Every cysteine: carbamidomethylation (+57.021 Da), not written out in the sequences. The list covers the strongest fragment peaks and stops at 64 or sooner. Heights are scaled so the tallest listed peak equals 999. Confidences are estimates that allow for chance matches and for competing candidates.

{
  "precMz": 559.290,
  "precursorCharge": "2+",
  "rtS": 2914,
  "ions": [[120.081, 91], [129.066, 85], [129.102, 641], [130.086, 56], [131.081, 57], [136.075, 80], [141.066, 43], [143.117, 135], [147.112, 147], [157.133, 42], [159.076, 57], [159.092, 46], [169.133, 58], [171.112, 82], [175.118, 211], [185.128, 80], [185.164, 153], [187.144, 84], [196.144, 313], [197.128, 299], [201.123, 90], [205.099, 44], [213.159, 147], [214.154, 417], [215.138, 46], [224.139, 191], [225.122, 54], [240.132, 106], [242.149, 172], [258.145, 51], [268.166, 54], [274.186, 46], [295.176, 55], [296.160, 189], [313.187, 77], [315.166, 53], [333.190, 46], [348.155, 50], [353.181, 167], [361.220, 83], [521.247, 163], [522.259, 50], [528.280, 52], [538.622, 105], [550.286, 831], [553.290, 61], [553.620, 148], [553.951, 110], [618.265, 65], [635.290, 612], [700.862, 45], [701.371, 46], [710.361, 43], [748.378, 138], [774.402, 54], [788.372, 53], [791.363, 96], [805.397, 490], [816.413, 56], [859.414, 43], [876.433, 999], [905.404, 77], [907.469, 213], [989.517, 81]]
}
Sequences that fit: {"QLAGLNCSVR": 0.99}
Modifications: only the fixed ones
Calculated monoisotopic mass: 1116.5710 Da
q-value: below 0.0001
Observed mass: 1116.565 Da
Matched peaks:
129.066 → internal AG
143.117 → internal GL-CO
157.133 → internal LA-CO
171.112 → internal GL
175.118 → y1
185.128 → internal LA
214.154 → a2
224.139 → b2-H2O
225.122 → b2-NH3
242.149 → b2
274.186 → y2
295.176 → b3-H2O
296.160 → b3-NH3
313.187 → b3
353.181 → b4-NH3
361.220 → y3
521.247 → y4
550.286 → precursor-H2O++
618.265 → y5-NH3
635.290 → y5
748.378 → y6
788.372 → y7-NH3
805.397 → y7
859.414 → y8-NH3
876.433 → y8
989.517 → y9

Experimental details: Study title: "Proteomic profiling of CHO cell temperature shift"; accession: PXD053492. Sampled organism(s): Cricetulus griseus. Cells were lysed in RIPA buffer with sonication, then digested with trypsin by semi-automated SP3. Peptides were separated by nano C18 reversed-phase LC with a 150 min gradient and analysed by Orbitrap DDA (top 20 HCD) in positive mode. Conditions of this sample: strain: CHO-K1 (monoclonal antibody producing); material: cells; medium: SFM-II; treatment: temperature shift to 31 °C. Protease used: trypsin. How were the spectra acquired? On Orbitrap Eclipse, using HCD.